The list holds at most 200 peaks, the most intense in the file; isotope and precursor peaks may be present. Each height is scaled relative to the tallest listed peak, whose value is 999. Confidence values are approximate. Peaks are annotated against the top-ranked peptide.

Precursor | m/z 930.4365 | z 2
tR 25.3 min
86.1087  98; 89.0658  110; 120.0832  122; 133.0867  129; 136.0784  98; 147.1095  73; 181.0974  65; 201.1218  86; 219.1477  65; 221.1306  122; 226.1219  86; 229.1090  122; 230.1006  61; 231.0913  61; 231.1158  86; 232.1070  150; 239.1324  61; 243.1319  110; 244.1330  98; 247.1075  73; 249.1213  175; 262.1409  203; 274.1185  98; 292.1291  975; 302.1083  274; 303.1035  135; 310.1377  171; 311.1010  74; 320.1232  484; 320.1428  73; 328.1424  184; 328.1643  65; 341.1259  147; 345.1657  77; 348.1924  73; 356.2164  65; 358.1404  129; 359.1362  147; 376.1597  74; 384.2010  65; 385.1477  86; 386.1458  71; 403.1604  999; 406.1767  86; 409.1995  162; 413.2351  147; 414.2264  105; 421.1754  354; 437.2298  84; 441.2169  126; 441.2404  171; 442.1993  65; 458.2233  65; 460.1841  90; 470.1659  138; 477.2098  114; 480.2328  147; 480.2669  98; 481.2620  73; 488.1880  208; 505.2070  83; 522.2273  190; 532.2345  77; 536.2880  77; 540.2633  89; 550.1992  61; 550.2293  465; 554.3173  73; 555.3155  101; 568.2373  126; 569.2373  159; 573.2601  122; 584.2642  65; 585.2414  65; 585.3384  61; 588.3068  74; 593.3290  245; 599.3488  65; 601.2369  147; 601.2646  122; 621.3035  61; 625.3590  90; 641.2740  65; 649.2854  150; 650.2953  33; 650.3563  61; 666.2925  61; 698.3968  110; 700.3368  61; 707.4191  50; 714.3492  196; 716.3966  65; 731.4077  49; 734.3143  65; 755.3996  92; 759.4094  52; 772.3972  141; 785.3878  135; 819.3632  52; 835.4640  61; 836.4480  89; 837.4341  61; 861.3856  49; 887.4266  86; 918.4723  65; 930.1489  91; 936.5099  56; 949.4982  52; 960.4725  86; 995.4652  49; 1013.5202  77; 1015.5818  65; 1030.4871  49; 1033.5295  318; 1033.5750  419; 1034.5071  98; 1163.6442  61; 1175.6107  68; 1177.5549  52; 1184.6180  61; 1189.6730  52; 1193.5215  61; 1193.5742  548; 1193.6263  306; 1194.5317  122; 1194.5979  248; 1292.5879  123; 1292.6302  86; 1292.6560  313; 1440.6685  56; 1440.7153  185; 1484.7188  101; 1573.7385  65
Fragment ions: 262.1409 y2+, 593.3290 y5+, 835.4640 y7+, 936.5099 y8+, 1033.5750 y9+, 1193.5742 y10+, 1292.6560 y11+, 320.1232 b2+, 421.1754 b3+, 568.2373 b4+, 302.1083 b2-H2O+, 403.1604 b3-H2O+, 550.2293 b4-H2O+, 649.2854 b5-H2O+, 292.1291 a2+, 341.1259 C(+57.02)PT-H2O internal, 348.1924 TFV internal, 356.2164 EII internal, 359.1362 C(+57.02)PT internal, 554.3173 PTEII internal, 625.3590 PTEIIA internal, 120.0832 immonium F
Putative peptide: (+57.02)-DFTFVC(+57.02)PTEIIAFDK
ID confidence: 70%
Measured neutral mass: 1858.858 Da

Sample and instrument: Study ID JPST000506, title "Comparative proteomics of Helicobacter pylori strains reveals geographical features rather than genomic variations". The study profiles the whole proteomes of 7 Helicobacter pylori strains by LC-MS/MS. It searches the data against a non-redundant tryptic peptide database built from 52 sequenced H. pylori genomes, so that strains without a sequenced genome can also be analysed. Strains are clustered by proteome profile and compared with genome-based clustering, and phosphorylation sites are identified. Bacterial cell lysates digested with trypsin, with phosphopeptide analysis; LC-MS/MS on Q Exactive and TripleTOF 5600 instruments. Recorded for this sample: organism: Helicobacter pylori. Proteolysis: trypsin.